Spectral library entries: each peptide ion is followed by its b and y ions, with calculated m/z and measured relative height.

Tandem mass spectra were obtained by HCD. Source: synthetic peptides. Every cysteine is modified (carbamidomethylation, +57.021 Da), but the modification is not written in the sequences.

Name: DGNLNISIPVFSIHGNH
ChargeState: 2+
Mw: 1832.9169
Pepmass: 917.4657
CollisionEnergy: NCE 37
mz_array: [156.08, 173.06, 270.12, 287.10, 327.14, 400.18, 464.20, 504.26, 514.23, 577.28, 627.31, 664.32, 811.38, 910.45, 1007.51, 1120.59, 1207.62, 1320.71, 1434.75]
intensity_array: [34, 16, 14, 90, 35, 25, 100, 3, 17, 15, 16, 23, 21, 4, 82, 7, 18, 5, 2]
assignment: ["y1", "b2", "y2", "b3", "y3", "b4", "y4", "y9++", "b5", "y5", "b6", "y6", "y7", "y8", "y9", "y10", "y11", "y12", "y13"]

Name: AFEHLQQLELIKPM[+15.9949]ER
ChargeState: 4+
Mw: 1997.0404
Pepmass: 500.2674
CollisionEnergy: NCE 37
mz_array: [175.12, 219.11, 274.63, 304.16, 338.68, 363.68, 395.22, 427.71, 451.20, 451.76, 484.25, 485.21, 516.28, 548.25, 550.97, 572.82, 598.30, 636.85, 676.34, 700.88, 757.42, 789.43, 825.95, 854.42, 902.51, 1031.56]
intensity_array: [13, 10, 8, 4, 19, 7, 8, 3, 2, 14, 84, 8, 17, 100, 5, 6, 16, 2, 38, 2, 4, 17, 1, 13, 7, 3]
assignment: ["y1", "b2", "y4++", "y2", "y5++", "b6++", "y6++", "b7++", "y3", "y7++", "b8++", "b4", "y8++", "y4", "y13+++", "y9++", "b5", "y10++", "y5", "y11++", "y12++", "y6", "y13++", "b7", "y7", "y8"]

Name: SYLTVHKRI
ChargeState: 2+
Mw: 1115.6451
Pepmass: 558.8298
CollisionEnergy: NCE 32
mz_array: [251.10, 277.18, 288.20, 326.72, 364.19, 377.24, 416.30, 433.78, 465.23, 493.28, 515.31, 553.36, 652.43, 701.36, 753.47, 866.56]
intensity_array: [69, 9, 13, 8, 14, 30, 18, 50, 10, 8, 14, 62, 44, 3, 100, 77]
assignment: ["b2", "y4++", "y2", "y5++", "b3", "y6++", "y3", "y7++", "b4", "b8++", "y8++", "y4", "y5", "b6", "y6", "y7"]

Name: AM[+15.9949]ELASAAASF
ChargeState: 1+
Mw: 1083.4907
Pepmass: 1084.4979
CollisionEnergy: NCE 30
mz_array: [219.08, 253.12, 348.12, 461.21, 532.24, 619.28, 690.31, 761.35, 832.39]
intensity_array: [35, 14, 100, 73, 49, 25, 53, 38, 18]
assignment: ["b2", "y2", "b3", "b4", "b5", "b6", "b7", "b8", "b9"]

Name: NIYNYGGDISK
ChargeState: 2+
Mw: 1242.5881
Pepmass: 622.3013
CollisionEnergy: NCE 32
mz_array: [147.11, 228.13, 234.14, 347.23, 370.18, 391.20, 462.26, 519.28, 576.30, 739.36, 853.41, 1016.47, 1129.55]
intensity_array: [12, 38, 13, 8, 1, 11, 4, 8, 35, 35, 41, 100, 1]
assignment: ["y1", "b2", "y2", "y3", "y7++", "b3", "y4", "y5", "y6", "y7", "y8", "y9", "y10"]

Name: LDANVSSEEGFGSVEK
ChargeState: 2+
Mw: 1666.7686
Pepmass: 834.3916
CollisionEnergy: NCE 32
mz_array: [147.11, 229.12, 276.16, 300.16, 375.22, 414.20, 462.26, 513.27, 519.28, 600.30, 666.35, 723.37, 852.41, 945.42, 981.45, 1068.48, 1155.52, 1254.58, 1368.63, 1439.66, 1554.69]
intensity_array: [5, 41, 8, 14, 7, 22, 9, 12, 25, 2, 9, 27, 16, 1, 14, 33, 100, 17, 7, 4, 2]
assignment: ["y1", "b2", "y2", "b3", "y3", "b4", "y4", "b5", "y5", "b6", "y6", "y7", "y8", "b9", "y9", "y10", "y11", "y12", "y13", "y14", "y15"]

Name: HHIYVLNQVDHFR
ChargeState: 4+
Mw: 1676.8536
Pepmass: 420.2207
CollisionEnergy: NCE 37
mz_array: [138.07, 175.12, 230.13, 255.15, 275.13, 287.64, 322.19, 388.21, 401.20, 458.23, 459.25, 514.77, 551.27, 574.27, 650.34, 673.34, 763.42, 801.40, 877.47, 915.44, 1028.53]
intensity_array: [6, 41, 10, 2, 100, 5, 32, 54, 2, 5, 83, 2, 33, 53, 16, 35, 4, 16, 3, 16, 5]
assignment: ["b2++", "y1", "y3++", "b6+++", "b2", "y4++", "y2", "b3", "y6++", "y7++", "y3", "y8++", "b4", "y4", "b5", "y5", "b6", "y6", "b7", "y7", "y8"]

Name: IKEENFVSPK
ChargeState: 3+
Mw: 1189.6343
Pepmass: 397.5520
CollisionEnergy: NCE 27
mz_array: [147.11, 166.10, 215.64, 242.19, 244.17, 289.17, 307.66, 331.20, 371.23, 381.20, 430.27, 500.27, 539.28, 577.33, 614.31, 691.38, 761.38, 820.42, 949.46]
intensity_array: [22, 1, 4, 5, 63, 6, 3, 100, 3, 3, 45, 10, 40, 18, 15, 3, 12, 3, 4]
assignment: ["y1", "y3++", "y4++", "b2", "y2", "y5++", "b5++", "y3", "b3", "b6++", "y4", "b4", "y9++", "y5", "b5", "y6", "b6", "y7", "y8"]

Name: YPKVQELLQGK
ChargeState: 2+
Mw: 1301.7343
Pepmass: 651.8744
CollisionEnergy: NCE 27
mz_array: [147.11, 204.13, 261.12, 332.19, 389.22, 445.28, 488.29, 521.82, 558.36, 570.34, 616.35, 687.40, 745.39, 815.46, 858.47, 914.53, 971.56, 1042.63, 1099.61, 1156.64]
intensity_array: [9, 26, 13, 13, 17, 9, 22, 83, 9, 100, 4, 9, 4, 26, 9, 30, 13, 26, 13, 4]
assignment: ["y1", "y2", "b2", "y3", "b3", "y4", "b4", "y9++", "y5", "y10++", "b5", "y6", "b6", "y7", "b7", "y8", "b8", "y9", "b9", "b10"]

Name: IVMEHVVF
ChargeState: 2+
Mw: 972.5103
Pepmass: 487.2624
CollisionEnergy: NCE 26
mz_array: [166.09, 213.16, 265.15, 355.19, 501.28, 610.30, 709.37, 761.37, 808.44, 860.43]
intensity_array: [42, 62, 7, 16, 12, 21, 51, 100, 36, 43]
assignment: ["y1", "b2", "y2", "b6++", "y4", "b5", "b6", "y6", "b7", "y7"]

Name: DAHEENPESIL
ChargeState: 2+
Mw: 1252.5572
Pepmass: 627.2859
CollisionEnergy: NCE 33
mz_array: [132.10, 245.19, 324.13, 348.63, 397.16, 453.17, 461.68, 505.20, 558.31, 582.22, 696.26, 793.31, 922.35, 1009.39]
intensity_array: [8, 13, 16, 4, 7, 24, 5, 6, 2, 27, 100, 4, 10, 11]
assignment: ["y1", "y2", "b3", "b6++", "b7++", "b4", "b8++", "b9++", "y5", "b5", "b6", "b7", "b8", "b9"]